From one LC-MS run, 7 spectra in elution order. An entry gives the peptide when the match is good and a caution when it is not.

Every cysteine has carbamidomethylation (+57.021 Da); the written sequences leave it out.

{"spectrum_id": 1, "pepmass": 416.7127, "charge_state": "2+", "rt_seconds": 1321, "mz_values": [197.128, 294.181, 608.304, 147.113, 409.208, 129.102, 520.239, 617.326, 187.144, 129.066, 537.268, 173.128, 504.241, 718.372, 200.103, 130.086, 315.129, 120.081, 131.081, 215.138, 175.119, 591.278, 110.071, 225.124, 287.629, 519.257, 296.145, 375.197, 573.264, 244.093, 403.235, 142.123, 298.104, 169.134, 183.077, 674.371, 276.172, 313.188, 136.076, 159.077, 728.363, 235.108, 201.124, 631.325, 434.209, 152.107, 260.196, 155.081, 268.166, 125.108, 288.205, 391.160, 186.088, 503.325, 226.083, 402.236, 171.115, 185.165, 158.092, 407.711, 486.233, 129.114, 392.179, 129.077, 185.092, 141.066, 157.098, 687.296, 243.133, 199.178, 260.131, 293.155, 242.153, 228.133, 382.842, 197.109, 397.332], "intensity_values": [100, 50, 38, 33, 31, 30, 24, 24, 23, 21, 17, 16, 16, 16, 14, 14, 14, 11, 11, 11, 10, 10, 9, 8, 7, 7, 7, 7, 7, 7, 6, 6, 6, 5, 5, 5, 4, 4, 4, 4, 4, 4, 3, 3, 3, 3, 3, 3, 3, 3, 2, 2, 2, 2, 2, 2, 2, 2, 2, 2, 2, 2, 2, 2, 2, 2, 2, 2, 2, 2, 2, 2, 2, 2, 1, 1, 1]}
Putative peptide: unidentified

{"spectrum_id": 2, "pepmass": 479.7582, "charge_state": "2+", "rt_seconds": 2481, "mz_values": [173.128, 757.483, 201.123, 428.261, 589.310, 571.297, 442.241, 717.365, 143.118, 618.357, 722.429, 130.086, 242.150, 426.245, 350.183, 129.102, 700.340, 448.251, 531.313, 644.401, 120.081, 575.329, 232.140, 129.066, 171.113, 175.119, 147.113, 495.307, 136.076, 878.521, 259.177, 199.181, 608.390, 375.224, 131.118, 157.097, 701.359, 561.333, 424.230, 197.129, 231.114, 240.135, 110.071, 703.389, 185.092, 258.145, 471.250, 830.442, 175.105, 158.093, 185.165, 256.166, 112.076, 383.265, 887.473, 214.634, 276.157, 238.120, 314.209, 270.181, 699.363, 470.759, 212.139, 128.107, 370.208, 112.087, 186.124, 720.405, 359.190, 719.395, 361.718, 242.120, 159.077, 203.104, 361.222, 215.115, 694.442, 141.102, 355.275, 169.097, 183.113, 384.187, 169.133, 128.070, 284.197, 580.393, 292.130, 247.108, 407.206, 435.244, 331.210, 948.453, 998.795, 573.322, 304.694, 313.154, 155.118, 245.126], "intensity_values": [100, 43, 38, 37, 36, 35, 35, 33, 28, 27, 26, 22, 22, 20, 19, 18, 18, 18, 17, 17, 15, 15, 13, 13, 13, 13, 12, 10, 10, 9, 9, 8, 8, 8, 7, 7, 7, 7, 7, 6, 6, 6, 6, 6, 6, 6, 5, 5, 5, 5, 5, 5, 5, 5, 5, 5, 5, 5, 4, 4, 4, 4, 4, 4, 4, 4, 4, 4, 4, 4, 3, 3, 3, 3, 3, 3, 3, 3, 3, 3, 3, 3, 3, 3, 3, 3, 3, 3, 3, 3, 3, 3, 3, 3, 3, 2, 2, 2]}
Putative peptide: QLEQERR 15%; or QLQEERR 15%
The fragments do not clearly separate these candidates.
Fragment matches (top candidate): 175.119 -> y1 | 717.365 -> y5 | 359.190 -> y5^2+ | 830.442 -> y6 | 242.150 -> b2 | 158.093 -> y1-17 | 571.297 -> y4-17 | 699.363 -> y5-18 | 700.340 -> y5-17 | 350.183 -> y5-18^2+ | 407.206 -> y6-17^2+ | 384.187 -> b6-17^2+ | 470.759 -> precursor-18^2+ | 471.250 -> precursor-17^2+ | 112.087 -> imm. R-17

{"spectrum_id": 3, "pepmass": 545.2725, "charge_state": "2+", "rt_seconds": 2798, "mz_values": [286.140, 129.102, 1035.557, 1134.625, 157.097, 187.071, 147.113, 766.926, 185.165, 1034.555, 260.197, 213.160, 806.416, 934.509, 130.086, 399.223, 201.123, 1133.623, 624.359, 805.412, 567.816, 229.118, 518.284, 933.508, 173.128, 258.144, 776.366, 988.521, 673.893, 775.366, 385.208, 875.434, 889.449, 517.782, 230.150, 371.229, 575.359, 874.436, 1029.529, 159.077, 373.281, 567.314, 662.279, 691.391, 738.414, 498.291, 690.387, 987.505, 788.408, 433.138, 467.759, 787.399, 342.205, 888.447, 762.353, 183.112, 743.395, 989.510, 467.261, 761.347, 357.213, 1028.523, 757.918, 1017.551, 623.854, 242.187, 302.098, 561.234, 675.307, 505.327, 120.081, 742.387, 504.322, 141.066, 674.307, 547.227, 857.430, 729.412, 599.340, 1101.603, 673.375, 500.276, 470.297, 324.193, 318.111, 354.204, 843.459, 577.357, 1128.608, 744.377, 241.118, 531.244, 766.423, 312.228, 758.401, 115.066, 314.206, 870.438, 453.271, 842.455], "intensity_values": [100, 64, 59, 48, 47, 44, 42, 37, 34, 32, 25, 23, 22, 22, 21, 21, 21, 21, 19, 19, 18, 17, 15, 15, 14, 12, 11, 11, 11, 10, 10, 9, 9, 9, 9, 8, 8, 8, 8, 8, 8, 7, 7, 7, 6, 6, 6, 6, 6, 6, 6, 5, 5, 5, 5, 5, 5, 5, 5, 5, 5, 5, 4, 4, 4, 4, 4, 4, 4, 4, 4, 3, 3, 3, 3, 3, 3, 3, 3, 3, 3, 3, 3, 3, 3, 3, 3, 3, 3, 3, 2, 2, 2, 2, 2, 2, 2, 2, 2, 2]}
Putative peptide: unassigned

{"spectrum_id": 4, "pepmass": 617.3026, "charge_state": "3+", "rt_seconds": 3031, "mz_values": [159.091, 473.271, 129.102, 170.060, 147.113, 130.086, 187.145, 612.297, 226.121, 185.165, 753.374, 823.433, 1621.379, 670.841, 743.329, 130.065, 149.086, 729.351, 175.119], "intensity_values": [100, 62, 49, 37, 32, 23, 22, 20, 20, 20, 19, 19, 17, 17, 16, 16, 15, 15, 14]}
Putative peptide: unknown

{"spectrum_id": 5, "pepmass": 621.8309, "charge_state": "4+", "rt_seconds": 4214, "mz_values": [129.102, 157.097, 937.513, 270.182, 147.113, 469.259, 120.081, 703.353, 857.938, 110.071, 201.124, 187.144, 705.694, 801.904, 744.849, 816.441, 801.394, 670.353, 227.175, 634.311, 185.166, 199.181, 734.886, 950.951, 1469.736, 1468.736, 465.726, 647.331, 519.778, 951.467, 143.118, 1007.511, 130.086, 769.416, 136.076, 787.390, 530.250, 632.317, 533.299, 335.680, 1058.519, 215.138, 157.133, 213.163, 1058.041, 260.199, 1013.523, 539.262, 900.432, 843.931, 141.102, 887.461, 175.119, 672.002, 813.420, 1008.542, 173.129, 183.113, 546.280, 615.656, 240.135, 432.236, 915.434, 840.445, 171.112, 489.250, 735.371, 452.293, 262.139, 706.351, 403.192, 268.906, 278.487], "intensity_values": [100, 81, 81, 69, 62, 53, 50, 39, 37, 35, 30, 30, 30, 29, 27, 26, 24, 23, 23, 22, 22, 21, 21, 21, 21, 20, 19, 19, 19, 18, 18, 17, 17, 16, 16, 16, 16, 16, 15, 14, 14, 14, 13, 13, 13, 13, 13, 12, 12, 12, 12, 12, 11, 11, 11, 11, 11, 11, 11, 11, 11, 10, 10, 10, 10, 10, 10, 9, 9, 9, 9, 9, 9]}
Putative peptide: unassigned

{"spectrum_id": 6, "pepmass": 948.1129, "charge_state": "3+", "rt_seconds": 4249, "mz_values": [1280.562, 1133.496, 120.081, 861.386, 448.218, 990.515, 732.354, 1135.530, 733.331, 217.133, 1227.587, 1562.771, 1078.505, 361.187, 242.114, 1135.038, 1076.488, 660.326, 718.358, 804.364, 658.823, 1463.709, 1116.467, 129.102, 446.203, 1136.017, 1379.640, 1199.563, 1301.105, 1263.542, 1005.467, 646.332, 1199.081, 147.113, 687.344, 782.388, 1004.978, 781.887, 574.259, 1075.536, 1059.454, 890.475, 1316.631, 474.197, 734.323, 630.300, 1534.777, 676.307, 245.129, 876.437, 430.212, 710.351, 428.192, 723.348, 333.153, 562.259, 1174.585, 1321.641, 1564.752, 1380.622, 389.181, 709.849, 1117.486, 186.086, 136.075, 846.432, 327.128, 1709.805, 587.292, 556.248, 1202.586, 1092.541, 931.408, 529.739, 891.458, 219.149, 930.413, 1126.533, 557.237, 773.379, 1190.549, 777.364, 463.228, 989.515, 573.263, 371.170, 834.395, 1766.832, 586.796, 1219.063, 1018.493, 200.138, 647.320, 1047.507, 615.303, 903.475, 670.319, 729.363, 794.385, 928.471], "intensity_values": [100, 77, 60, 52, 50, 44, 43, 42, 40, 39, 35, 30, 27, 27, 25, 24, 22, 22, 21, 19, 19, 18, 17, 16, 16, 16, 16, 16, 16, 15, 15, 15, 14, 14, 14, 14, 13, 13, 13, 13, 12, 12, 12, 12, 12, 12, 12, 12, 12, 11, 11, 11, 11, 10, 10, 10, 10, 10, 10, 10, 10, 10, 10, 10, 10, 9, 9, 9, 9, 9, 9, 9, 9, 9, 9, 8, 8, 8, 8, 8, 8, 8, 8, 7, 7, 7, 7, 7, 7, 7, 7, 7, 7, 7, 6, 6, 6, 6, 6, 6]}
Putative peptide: no peptide assigned

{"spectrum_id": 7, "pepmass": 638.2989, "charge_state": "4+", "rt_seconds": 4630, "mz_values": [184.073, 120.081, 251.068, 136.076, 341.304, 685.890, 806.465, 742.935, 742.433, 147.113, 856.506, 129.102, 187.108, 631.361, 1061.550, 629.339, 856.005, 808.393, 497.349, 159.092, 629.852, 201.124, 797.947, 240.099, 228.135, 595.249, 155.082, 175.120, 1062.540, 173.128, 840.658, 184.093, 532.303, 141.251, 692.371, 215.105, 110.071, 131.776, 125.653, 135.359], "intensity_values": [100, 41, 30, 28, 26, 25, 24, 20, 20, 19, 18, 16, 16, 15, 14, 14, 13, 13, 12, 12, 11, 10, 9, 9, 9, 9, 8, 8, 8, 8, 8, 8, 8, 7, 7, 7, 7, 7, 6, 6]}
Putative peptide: unidentified

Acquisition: Organisms in this study: Homo sapiens and Mus musculus. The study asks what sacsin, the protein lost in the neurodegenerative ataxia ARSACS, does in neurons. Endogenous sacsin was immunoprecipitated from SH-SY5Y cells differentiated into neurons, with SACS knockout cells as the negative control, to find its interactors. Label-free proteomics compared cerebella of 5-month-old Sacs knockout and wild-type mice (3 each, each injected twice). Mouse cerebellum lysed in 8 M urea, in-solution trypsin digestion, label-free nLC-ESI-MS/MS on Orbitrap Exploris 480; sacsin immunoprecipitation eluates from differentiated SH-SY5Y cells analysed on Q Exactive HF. Recorded for this sample: strain: C57BL/6; material: cerebellum; genotype: Sacs knockout; extract: whole tissue lysate (8 M urea); method: Orbitrap Exploris 480. Digestion was done with trypsin. Fragmentation method: HCD.